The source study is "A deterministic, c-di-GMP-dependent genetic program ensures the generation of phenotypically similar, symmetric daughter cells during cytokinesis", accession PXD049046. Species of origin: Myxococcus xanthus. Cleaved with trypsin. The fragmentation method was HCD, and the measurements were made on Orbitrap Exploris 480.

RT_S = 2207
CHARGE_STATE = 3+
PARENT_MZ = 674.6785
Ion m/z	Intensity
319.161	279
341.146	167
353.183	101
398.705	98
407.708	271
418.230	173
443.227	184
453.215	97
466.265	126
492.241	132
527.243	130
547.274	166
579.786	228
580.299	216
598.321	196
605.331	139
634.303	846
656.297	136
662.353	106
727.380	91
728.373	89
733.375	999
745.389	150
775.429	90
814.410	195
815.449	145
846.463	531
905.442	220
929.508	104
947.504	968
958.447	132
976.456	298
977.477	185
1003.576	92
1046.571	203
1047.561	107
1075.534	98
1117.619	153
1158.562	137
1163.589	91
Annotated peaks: {"y3": 319.16, "b4-NH3": 353.18, "y4": 418.23, "b5-NH3": 466.27, "y5": 547.27, "b6": 598.32, "y6": 634.30, "b7-H2O": 727.38, "y7": 733.38, "b7": 745.39, "y8": 846.46, "y9": 947.50, "b9-H2O": 958.45, "b9": 976.46, "y10": 1046.57, "b10": 1075.53, "y11": 1117.62, "b11-H2O": 1158.56}
Possible sequences:
* QLAGLDFC(+57.02)AVTLVSEVDGK [0.99]
Mods: carbamidomethylation on C8
Calculated mass: 2021.0139 Da
Mass error: -0.1 ppm
Intensity explained: 64%
Cleavages seen: 11 of 18
Measured neutral mass: 2021.014 Da
Residues whose order the peaks leave open: Q1-D6, D17-K19